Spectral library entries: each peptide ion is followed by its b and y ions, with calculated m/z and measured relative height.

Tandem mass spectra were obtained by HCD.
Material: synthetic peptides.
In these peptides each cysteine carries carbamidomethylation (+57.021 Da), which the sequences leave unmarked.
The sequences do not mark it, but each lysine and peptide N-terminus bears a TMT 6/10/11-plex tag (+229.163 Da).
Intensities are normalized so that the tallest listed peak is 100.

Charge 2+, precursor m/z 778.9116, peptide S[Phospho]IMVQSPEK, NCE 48
[
1. m=376.276;h=100 <y1>
2. m=397.169;h=35 <b1>
3. m=505.318;h=12 <y2>
4. m=510.253;h=4 <b2>
5. m=602.371;h=62 <y3>
6. m=641.293;h=6 <b3>
7. m=689.403;h=26 <y4>
]

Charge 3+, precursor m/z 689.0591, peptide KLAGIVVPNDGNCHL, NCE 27
[
1. m=269.161;h=22 <y2>
2. m=294.218;h=4 <b1^2>
3. m=350.760;h=6 <b2^2>
4. m=386.278;h=12 <b3^2>
5. m=414.789;h=9 <b4^2>
6. m=429.191;h=8 <y3>
7. m=463.693;h=15 <y8^2>
8. m=471.331;h=32 <b5^2>
9. m=513.227;h=3 <y9^2>
10. m=520.865;h=67 <b6^2>
11. m=543.234;h=1 <y4>
12. m=570.399;h=100 <b7^2>
13. m=587.428;h=2 <b1>
14. m=600.256;h=15 <y5>
15. m=675.947;h=5 <b9^2>
16. m=700.512;h=1 <b2>
17. m=715.283;h=3 <y6>
18. m=733.461;h=21 <b10^2>
19. m=761.971;h=4 <b11^2>
20. m=771.549;h=2 <b3>
21. m=818.993;h=10 <b12^2>
22. m=829.326;h=2 <y7>
23. m=899.008;h=12 <b13^2>
24. m=926.378;h=29 <y8>
25. m=941.655;h=3 <b5>
26. m=1025.447;h=5 <y9>
27. m=1040.723;h=5 <b6>
28. m=1124.515;h=3 <y10>
29. m=1139.792;h=13 <b7>
]

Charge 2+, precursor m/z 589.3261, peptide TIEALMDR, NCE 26
[
1. m=175.119;h=100 <y1>
2. m=290.146;h=3 <y2>
3. m=331.218;h=12 <b1>
4. m=421.186;h=2 <y3>
5. m=444.302;h=7 <b2>
6. m=573.345;h=26 <b3>
7. m=605.308;h=24 <y5>
8. m=644.382;h=15 <b4>
9. m=734.350;h=8 <y6>
10. m=757.466;h=28 <b5>
11. m=847.434;h=15 <y7>
12. m=888.506;h=13 <b6>
13. m=1003.533;h=84 <b7>
]

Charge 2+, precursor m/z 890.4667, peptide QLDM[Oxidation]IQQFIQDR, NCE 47
[
1. m=175.119;h=97 <y1>
2. m=290.146;h=7 <y2>
3. m=358.229;h=98 <b1>
4. m=418.204;h=13 <y3>
5. m=471.313;h=25 <b2>
6. m=531.289;h=11 <y4>
7. m=586.340;h=100 <b3>
8. m=678.357;h=9 <y5>
9. m=733.375;h=14 <b4>
10. m=806.416;h=6 <y6>
11. m=934.474;h=5 <y7>
12. m=1047.558;h=5 <y8>
]

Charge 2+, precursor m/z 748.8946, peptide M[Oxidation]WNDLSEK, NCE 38
[
1. m=376.276;h=87 <y1>
2. m=377.206;h=32 <b1>
3. m=505.318;h=37 <y2>
4. m=563.285;h=5 <b2>
5. m=592.350;h=73 <y3>
6. m=705.434;h=100 <y4>
7. m=792.355;h=12 <b4>
8. m=820.461;h=25 <y5>
9. m=905.439;h=3 <b5>
10. m=934.504;h=29 <y6>
11. m=1120.584;h=31 <y7>
]

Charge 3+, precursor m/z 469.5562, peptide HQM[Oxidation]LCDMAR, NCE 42
[
1. m=175.119;h=37 <y1>
2. m=184.118;h=17 <b1^2>
3. m=246.156;h=10 <y2>
4. m=248.147;h=76 <b2^2>
5. m=321.665;h=17 <b3^2>
6. m=326.631;h=1 <y5^2>
7. m=367.229;h=100 <b1>
8. m=377.197;h=51 <y3>
9. m=378.207;h=9 <b4^2>
10. m=492.223;h=25 <y4>
11. m=495.288;h=36 <b2>
12. m=515.736;h=1 <b6^2>
13. m=642.323;h=5 <b3>
14. m=652.254;h=41 <y5>
15. m=765.338;h=17 <y6>
]

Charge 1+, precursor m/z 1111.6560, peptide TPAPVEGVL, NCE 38
[
1. m=132.102;h=2 <y1>
2. m=231.170;h=3 <y2>
3. m=331.218;h=100 <b1>
4. m=417.234;h=3 <y4>
5. m=428.271;h=6 <b2>
6. m=499.308;h=76 <b3>
7. m=596.361;h=7 <b4>
8. m=613.356;h=18 <y6>
9. m=684.393;h=2 <y7>
10. m=695.429;h=13 <b5>
11. m=781.445;h=5 <y8>
12. m=824.472;h=14 <b6>
13. m=881.493;h=14 <b7>
14. m=980.561;h=5 <b8>
]

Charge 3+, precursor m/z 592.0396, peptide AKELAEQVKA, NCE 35
[
1. m=301.207;h=11 <b1>
2. m=329.736;h=11 <b2^2>
3. m=394.258;h=100 <b3^2>
4. m=447.313;h=72 <y2>
5. m=450.800;h=54 <b4^2>
6. m=486.318;h=69 <b5^2>
7. m=546.381;h=43 <y3>
8. m=550.839;h=81 <b6^2>
9. m=614.869;h=90 <b7^2>
10. m=664.403;h=40 <b8^2>
11. m=674.440;h=39 <y4>
12. m=737.456;h=24 <y9^2>
13. m=787.508;h=10 <b3>
14. m=803.482;h=33 <y5>
15. m=874.520;h=37 <y6>
16. m=971.629;h=10 <b5>
17. m=987.604;h=15 <y7>
18. m=1100.672;h=12 <b6>
19. m=1228.730;h=13 <b7>
20. m=1327.799;h=7 <b8>
]